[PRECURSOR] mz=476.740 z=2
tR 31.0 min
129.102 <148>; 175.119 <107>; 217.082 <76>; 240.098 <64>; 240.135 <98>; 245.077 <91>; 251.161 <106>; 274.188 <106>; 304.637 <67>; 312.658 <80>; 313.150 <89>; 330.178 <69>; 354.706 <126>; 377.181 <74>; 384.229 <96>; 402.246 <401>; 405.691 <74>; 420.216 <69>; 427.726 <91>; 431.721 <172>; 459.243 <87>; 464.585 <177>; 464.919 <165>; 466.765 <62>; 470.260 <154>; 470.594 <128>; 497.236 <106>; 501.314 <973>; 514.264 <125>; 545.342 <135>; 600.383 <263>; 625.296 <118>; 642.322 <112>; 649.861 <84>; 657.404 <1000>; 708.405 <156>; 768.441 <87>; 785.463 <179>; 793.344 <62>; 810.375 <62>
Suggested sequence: DEYIEKR
Est. probability: 0.85
Close rivals: nothing close
PTMs: none | Calculated monoisotopic mass: 951.4662 Da | Bond coverage: 3 of 6 | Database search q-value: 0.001 | Observed mass: 951.465 Da
Interpreted peaks:
129.102 <148> unknown; 175.119 <107> y1; 217.082 <76> a2; 240.098 <64> unknown; 240.135 <98> unknown; 245.077 <91> b2; 251.161 <106> unknown; 274.188 <106> unknown; 304.637 <67> unknown; 312.658 <80> unknown; 313.150 <89> unknown; 330.178 <69> unknown; 354.706 <126> y5(2+); 377.181 <74> unknown; 384.229 <96> unknown; 402.246 <401> unknown; 405.691 <74> unknown; 420.216 <69> unknown; 427.726 <91> unknown; 431.721 <172> unknown; 459.243 <87> unknown; 464.585 <177> unknown; 464.919 <165> unknown; 466.765 <62> unknown; 470.260 <154> unknown; 470.594 <128> unknown; 497.236 <106> unknown; 501.314 <973> unknown; 514.264 <125> unknown; 545.342 <135> y4; 600.383 <263> unknown; 625.296 <118> unknown; 642.322 <112> unknown; 649.861 <84> unknown; 657.404 <1000> unknown; 708.405 <156> y5; 768.441 <87> unknown; 785.463 <179> unknown; 793.344 <62> unknown; 810.375 <62> unknown
Further peaks fit a co-eluting peptide: QKEQQQGVVQVR/3 at m/z 476.26, with y2 274.188, y3 402.246, y4 501.314, b4 514.264, y5 600.383, b5 642.322, y6 657.404, y7 785.463

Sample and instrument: Sample source (organism): Schizosaccharomyces pombe. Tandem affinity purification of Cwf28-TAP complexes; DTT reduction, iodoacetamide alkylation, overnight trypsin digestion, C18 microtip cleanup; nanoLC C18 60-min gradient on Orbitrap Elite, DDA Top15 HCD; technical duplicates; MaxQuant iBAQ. Sample details: strain: h- cwf28-TAP::KanMX4; genotype: Cwf28 C-terminally TAP-tagged; material: tandem affinity purification eluate from cells; treatment: bait: Cwf28-TAP; medium: YE + 5S, 32 °C; extract: tandem affinity purification, tryptic digest. The digesting enzyme was trypsin. Instrument: LTQ Orbitrap Elite (fragmentation by HCD).